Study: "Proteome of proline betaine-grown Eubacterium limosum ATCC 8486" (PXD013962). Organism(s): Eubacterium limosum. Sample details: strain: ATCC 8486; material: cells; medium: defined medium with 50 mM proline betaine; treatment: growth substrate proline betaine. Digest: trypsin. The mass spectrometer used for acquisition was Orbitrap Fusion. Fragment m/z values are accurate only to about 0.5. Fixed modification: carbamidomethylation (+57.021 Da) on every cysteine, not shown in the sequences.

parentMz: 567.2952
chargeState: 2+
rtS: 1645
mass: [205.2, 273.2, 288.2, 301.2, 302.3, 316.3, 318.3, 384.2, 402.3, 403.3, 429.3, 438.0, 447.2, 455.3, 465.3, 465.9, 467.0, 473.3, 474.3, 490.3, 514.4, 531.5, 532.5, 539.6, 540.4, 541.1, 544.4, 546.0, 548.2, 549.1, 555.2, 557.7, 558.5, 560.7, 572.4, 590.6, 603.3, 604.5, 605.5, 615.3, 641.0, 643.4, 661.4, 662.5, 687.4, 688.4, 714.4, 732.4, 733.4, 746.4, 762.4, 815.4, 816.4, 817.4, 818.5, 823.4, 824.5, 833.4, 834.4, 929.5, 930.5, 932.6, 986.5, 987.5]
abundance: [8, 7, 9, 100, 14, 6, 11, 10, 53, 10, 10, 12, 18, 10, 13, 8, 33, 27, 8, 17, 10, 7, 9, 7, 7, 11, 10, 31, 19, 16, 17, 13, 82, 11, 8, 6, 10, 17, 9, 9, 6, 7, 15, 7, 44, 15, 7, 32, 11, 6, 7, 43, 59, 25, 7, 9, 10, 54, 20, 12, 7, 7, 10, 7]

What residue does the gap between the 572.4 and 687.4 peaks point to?
Gap: 115.0 | Match: aspartate (D) | Residue mass: 115.0

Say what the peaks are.
205.2 is b2 | 301.2 is y3 | 318.3 is b3 | 402.3 is y4 | 403.3 is y4 isotope | 429.3 is b4-H2O | 447.2 is b4 | 455.3 is y5-H2O | 465.3 is y9^2 | 473.3 is y5 | 474.3 is y5 isotope | 544.4 is b5-H2O | 558.5 is parent-H2O^2 | 572.4 is y6 | 643.4 is b6-H2O | 661.4 is b6 | 662.5 is b6 isotope | 687.4 is y7 | 688.4 is y7 isotope | 714.4 is b7-H2O | 732.4 is b7 | 733.4 is b7 isotope | 815.4 is b8-H2O | 816.4 is y8 | 817.4 is y8 isotope | 833.4 is b8 | 834.4 is b8 isotope | 929.5 is y9 | 930.5 is b9 | 986.5 is y10 | 987.5 is b10

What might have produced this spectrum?
#1 FGLEDVATPGK	confident, 99%

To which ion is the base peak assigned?
The signal at m/z 301.2 corresponds to y3, namely the last 3 residues (PGK), charge 1+.

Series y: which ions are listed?
y3, y4, y5, y6, y7, y8, y9 and y10.

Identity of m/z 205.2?
m/z 205.2 = b2; the first 2 residues (FG), charge 1+.